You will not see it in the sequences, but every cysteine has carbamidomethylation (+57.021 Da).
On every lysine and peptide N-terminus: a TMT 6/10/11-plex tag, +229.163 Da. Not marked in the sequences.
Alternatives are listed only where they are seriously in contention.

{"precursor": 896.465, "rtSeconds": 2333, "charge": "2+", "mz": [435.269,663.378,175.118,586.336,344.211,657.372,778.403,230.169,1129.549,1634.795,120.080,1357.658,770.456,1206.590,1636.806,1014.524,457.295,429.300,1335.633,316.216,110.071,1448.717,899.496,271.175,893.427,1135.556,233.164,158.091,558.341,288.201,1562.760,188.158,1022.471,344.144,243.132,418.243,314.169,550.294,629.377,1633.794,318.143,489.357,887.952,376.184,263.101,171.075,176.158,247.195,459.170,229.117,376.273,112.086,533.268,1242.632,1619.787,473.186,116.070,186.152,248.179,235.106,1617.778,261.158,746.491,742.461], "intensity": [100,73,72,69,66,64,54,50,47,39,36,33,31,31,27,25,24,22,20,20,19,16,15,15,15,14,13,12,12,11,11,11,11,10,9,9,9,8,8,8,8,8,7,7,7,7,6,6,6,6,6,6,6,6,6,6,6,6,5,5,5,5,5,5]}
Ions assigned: {"imm R-NH3": 112.086, "imm F": 120.080, "y1-NH3": 158.091, "y1": 175.118, "internal DL": 229.117, "cleaved tag": 230.169, "internal FL-CO": 233.164, "internal DF-CO": 235.106, "internal LE": 243.132, "internal FL": 261.158, "internal DF": 263.101, "y2-NH3": 271.175, "y2": 288.201, "internal LEA": 314.169, "a1": 316.216, "internal DDL": 344.144, "b1": 344.211, "internal LDF": 376.184, "y3-NH3": 418.243, "a2": 429.300, "y3": 435.269, "b2": 457.295, "internal DDLD": 459.170, "internal LEDD": 473.186, "y4-NH3": 533.268, "y4": 550.294, "a3": 558.341, "b3": 586.336, "a4": 629.377, "b4": 657.372, "y5": 663.378, "a5": 742.461, "b5": 770.456, "y6": 778.403, "precursor-NH3++": 887.952, "y7": 893.427, "b6": 899.496, "b7": 1014.524, "y8": 1022.471, "b8": 1129.549, "y9": 1135.556, "y10": 1206.590, "b9": 1242.632, "y11": 1335.633, "b10": 1357.658, "y12": 1448.717}
Potential peptides: {"NLEALEDDLDFLR": "99%"}
Modifications: only the fixed ones
Share of listed intensity explained: 85%
Bond coverage: 12 of 12
Observed mass: 1790.915 Da

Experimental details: For digestion, trypsin was used. Acquired with HCD fragmentation.